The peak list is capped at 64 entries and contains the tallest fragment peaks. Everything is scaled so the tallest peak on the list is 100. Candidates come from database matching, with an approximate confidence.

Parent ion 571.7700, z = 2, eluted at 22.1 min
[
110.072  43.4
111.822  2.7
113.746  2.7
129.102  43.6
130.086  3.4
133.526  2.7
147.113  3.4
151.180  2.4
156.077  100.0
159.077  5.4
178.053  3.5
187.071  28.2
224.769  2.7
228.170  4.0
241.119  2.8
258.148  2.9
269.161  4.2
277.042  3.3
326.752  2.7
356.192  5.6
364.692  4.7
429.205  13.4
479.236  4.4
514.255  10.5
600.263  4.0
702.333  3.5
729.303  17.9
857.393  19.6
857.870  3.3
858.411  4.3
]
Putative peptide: DAVKEEDSLH
ID confidence: 0.99
Modified residues: none | Calculated monoisotopic mass: 1141.5251 Da | Error: +0.3 ppm | Explained intensity: 73% | Backbone bonds with an ion: 8 of 9 | Measured neutral mass: 1141.525 Da | Order not fixed by the main ion series: E6-D7
Labelled peaks:
110.072 → immonium H
156.077 → y_1
159.077 → a_2
187.071 → b_2
228.170 → int(VK)
258.148 → a_3
269.161 → y_2
356.192 → y_3
429.205 → y_7^2
514.255 → y_9^2
600.263 → y_5
729.303 → y_6
857.393 → y_7

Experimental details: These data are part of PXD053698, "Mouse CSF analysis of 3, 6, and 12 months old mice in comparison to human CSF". Species in the dataset: Homo sapiens and Mus musculus. Sample conditions: material: cerebrospinal fluid. For digestion, trypsin was used. Fragment spectra were generated by HCD and measured on Q Exactive.